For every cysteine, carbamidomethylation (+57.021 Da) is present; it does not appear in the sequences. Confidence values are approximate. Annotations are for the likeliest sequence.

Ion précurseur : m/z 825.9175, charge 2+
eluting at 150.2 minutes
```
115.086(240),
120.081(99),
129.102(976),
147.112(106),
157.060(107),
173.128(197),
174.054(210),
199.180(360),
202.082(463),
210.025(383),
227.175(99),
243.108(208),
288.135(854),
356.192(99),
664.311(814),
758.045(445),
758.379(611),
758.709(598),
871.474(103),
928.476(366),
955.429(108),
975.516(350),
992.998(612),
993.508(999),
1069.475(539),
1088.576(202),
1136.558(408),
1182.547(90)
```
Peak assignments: y1 (147.112), y5 (664.311), y8 (955.429), y9 (1069.475), y10 (1182.547), b2 (227.175), y1-18 (129.102), a2 (199.180), internal LNQ (356.192), Imm-F (120.081)
Leading candidate: ILNQLNSGFPYCPK (fairly high, 90%)
Calculated monoisotopic mass: 1649.8236 Da
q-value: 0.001
Precursor neutral mass: 1649.820 Da
Order not fixed by the main ion series: N3-Q4, S7-F9, P10-P13

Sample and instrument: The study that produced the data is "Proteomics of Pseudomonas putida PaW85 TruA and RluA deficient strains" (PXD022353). Origin (species): Pseudomonas putida KT2440. Sample details: strain: PaW85 (KT2440 isogenic); material: whole cells; genotype: wild type; medium: M9 glucose + casamino acids; time: mid-log phase. Proteins were digested with trypsin. Instrument used: LTQ Orbitrap XL.